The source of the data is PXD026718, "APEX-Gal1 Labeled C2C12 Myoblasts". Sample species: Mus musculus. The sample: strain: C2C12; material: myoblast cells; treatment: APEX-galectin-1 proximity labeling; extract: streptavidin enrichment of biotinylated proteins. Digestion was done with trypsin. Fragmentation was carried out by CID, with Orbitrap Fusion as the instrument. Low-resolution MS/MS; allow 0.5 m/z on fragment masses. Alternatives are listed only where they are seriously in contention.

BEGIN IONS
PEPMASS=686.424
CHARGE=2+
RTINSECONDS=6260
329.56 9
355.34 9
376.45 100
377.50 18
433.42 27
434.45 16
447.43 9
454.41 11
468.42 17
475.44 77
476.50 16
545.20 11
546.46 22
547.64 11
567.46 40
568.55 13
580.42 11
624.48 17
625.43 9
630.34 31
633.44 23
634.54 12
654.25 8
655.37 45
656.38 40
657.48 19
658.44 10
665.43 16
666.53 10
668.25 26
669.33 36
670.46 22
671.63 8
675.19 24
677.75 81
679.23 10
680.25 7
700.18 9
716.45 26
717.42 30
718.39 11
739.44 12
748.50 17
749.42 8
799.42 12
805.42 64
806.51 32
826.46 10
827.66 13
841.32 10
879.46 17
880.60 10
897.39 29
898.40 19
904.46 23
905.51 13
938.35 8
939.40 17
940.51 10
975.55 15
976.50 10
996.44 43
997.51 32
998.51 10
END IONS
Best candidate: IVAIAVGDSAVK(+229.16) (near certain, 99%)
PTMs: a TMT 6/10/11-plex tag on K12
Explained intensity: 61%
Measured neutral mass: 1370.833 Da
Residues the ladder does not order: A3-I4
Ions assigned: y1+ 376.45 | y2+ 475.44 | y3+ 546.46 | y4+ 633.44 | y5+ 748.50 | y6+ 805.42 | y7+ 904.46 | y8+ 975.55 | y10++ 580.42 | y11++ 630.34 | b5+ 468.42 | b6+ 567.46 | b7+ 624.48 | b8+ 739.44 | b9+ 826.46 | b10+ 897.39 | b11+ 996.44 | b10-H2O+ 879.46 | parent-H2O++ 677.75 | y1+ 13C 377.50 | y2+ 13C 476.50 | b6+ 13C 568.55 | b7+ 13C 625.43 | y4+ 13C 634.54 | y5+ 13C 749.42 | y6+ 13C 806.51 | b10-H2O+ 13C 880.60 | b10+ 13C 898.40 | y7+ 13C 905.51 | y8+ 13C 976.50 | b11+ 13C 997.51